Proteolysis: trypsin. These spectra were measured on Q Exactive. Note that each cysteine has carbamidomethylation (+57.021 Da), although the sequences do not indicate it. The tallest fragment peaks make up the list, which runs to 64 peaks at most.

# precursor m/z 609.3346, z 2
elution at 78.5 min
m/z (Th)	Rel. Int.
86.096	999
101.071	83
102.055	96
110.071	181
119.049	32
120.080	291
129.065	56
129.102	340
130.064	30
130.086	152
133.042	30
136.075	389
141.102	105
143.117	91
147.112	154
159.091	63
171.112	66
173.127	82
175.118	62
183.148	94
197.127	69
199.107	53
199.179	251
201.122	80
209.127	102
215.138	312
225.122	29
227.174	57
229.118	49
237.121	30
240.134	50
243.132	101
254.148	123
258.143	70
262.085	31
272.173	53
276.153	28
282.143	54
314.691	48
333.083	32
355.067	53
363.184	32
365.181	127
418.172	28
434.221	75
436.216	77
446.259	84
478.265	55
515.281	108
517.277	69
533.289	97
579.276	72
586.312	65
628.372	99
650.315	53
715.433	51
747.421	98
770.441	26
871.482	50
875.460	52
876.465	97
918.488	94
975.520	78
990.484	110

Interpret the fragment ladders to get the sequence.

Neutral mass 1216.655 Da (precursor m/z 609.3346, 2+).

With water plus a proton (19.018) as the starting point, the y ladder from the C-terminus reads:
y1 147.112: +128.094 = K
y2 276.153: +129.041 = E
y3 363.184: +87.031 = S
y4 434.221: +71.037 = A
y5 533.289: +99.068 = V
y7 747.421: +214.132 = maybe L/I + T; order not shown
y8 876.465: +129.044 = E
y9 975.520: +99.055 = V
Taking the last y ion from MH+ leaves 242.14 = maybe E + L/I, or K + N; order not shown

What the steps support is [gap 242.14]VE[gap 214.132]VASEK; they leave the rest open.

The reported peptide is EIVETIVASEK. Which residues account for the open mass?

242.14: EI, 242.127 by calculation
214.132: TI, 214.132 by calculation
Peptide mass: 1216.655 Da (calculated).

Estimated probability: 99%
Fragment matches:
- 147.112: y1
- 276.153: y2
- 363.184: y3
- 434.221: y4
- 533.289: y5
- 747.421: y7
- 876.465: y8
- 975.520: y9
- 243.132: b2
- 129.102: y1-H2O
- 130.086: y1-NH3
- 258.143: y2-H2O
- 515.281: y5-H2O
- 225.122: b2-H2O
- 102.055: a1
- 215.138: a2
- 86.096: immonium L/I